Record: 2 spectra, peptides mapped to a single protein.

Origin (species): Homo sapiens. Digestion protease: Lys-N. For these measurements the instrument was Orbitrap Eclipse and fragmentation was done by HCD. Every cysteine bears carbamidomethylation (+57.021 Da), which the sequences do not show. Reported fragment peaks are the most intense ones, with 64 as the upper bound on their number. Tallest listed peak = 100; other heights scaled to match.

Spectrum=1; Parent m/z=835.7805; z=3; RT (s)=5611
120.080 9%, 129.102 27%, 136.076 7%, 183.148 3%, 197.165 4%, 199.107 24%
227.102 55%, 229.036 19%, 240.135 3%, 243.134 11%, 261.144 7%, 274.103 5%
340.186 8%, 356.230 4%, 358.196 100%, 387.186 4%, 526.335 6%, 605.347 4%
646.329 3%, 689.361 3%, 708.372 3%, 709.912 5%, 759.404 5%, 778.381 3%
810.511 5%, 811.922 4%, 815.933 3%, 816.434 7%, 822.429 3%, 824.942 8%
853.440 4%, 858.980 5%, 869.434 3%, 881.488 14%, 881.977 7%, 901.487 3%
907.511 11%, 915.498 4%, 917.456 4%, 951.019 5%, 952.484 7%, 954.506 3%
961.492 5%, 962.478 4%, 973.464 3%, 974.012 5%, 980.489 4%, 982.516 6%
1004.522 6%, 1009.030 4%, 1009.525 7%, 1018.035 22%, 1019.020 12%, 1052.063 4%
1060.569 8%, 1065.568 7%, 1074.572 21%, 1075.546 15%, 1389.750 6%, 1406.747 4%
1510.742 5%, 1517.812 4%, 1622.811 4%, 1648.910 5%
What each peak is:
261.144: y2+
358.196: y3+
1075.546: y20++
356.230: b3+
526.335: b5+
810.511: b8+
1389.750: b13+
1517.812: b14+
824.942: b15++
881.488: b16++
982.516: b18++
1018.035: b19++
1074.572: b20++
243.134: y2-H2O+
340.186: y3-H2O+
815.933: b15-H2O++
816.434: b15-NH3++
974.012: b18-NH3++
1009.030: b19-H2O++
1009.525: b19-NH3++
1065.568: b20-H2O++
199.107: internal PE-CO
227.102: internal PE
274.103: internal SDA
387.186: internal EEK
120.080: Imm-F
Likeliest peptide: KNLGIGKVSSFEEKMISDAIPEL (very strong)

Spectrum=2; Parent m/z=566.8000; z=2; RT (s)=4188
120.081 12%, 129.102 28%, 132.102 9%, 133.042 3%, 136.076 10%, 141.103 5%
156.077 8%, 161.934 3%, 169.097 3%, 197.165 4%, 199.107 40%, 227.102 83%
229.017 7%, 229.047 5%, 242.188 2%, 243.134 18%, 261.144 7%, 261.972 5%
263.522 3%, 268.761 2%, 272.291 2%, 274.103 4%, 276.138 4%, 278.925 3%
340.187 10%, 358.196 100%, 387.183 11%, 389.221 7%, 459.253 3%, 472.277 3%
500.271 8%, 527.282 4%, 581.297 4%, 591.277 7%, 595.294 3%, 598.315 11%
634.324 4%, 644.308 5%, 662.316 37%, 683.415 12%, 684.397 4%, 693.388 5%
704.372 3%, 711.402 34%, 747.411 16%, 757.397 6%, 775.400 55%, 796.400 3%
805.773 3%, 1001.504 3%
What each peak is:
132.102: y1+
261.144: y2+
358.196: y3+
276.138: b2+
389.221: b3+
591.277: b5+
662.316: b6+
775.400: b7+
1001.504: b9+
243.134: y2-H2O+
340.187: y3-H2O+
527.282: b5-CH4SO+
598.315: b6-CH4SO+
644.308: b6-H2O+
711.402: b7-CH4SO+
757.397: b7-H2O+
634.324: a6+
747.411: a7+
199.107: internal PE-CO
227.102: internal PE
274.103: internal SDA
Likeliest peptide: KM[+15.9949]ISDAIPEL (very strong)

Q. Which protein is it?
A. Malate dehydrogenase, mitochondrial (MDH2, P40926).

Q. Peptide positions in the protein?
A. KNLGIGKVSSFEEKMISDAIPEL (301-323), KMISDAIPEL (314-323).

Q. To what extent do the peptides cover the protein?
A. Sequence coverage: 23/338 residues, 7%.